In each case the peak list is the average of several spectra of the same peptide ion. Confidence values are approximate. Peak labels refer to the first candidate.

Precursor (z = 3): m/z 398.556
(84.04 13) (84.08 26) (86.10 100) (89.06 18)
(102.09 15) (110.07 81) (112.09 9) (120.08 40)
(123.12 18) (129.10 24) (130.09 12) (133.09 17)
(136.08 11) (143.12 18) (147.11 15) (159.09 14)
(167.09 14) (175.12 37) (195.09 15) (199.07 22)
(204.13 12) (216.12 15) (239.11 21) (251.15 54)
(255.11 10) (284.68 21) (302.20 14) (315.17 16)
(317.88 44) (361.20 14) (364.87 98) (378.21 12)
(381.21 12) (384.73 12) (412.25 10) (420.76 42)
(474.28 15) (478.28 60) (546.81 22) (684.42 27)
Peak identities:
86.10,immonium L/I
110.07,immonium H
112.09,immonium R-NH3
159.09,immonium W
175.12,y_1
239.11,b_2
361.20,y_2
364.87,y_8 3+
412.25,y_6-NH3 2+
420.76,y_6 2+
474.28,y_3
478.28,y_7 2+
546.81,y_8 2+
684.42,y_5
Suggested sequence: THDRPLLWR, probability 0.99
Chemical formula: C54H84N18O13
Intensity explained: 52%
Cleavages seen: 7 of 8
Source protein: Probable diguanylate cyclase DgcJ (dgcJ, P76237)
Protein positions: 251-259
Residues whose order the peaks leave open: P5-L6

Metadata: Sampled organism(s): Escherichia coli. The technique used to fragment the peptides was HCD.